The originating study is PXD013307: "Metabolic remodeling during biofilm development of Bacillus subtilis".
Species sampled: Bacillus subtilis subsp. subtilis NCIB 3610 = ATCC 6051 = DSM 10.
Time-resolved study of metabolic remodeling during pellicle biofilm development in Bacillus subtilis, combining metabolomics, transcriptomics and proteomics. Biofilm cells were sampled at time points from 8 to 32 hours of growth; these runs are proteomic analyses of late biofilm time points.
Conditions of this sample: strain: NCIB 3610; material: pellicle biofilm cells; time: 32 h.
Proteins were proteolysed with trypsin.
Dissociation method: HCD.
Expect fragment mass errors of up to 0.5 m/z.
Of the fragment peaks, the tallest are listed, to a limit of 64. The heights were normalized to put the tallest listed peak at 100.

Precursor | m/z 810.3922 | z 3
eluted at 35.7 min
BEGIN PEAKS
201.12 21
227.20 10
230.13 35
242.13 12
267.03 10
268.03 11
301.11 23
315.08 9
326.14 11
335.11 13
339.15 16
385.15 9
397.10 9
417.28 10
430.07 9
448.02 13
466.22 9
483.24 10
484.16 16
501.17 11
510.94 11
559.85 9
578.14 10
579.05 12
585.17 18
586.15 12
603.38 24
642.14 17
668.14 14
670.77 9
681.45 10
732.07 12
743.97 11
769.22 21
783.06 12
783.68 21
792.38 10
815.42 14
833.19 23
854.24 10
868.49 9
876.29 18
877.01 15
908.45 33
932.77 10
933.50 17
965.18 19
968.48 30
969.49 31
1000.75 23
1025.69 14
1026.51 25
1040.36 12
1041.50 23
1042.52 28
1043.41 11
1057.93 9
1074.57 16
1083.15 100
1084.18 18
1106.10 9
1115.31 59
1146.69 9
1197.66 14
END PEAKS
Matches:
* SINDAIADRPDDLTVTM[Oxidation]HIC[Carbamidomethyl]R (near certain, 99%)
PTMs: oxidation on M17 and carbamidomethylation on C20
Molecular formula: C99H165N31O36S2
Calculated monoisotopic mass: 2428.1475 Da
Explained intensity: 31%
Bonds covered: 12 of 20
Residues the ladder does not order: S1-I2, A7-D8, R9-D12, L13-V15, C20-R21
Assigned peaks: 335.11: y2 | 448.02: y3 | 585.17: y4 | 732.07: y5 | 833.19: y6 | 417.28: y6²⁺ | 815.42: y13²⁺ | 908.45: y15²⁺ | 965.18: y16²⁺ | 1000.75: y17²⁺ | 1057.93: y18²⁺ | 1115.31: y19²⁺ | 201.12: b2 | 315.08: b3 | 430.07: b4 | 501.17: b5 | 642.14: b12²⁺ | 484.16: b5-NH3 | 668.14: b7-NH3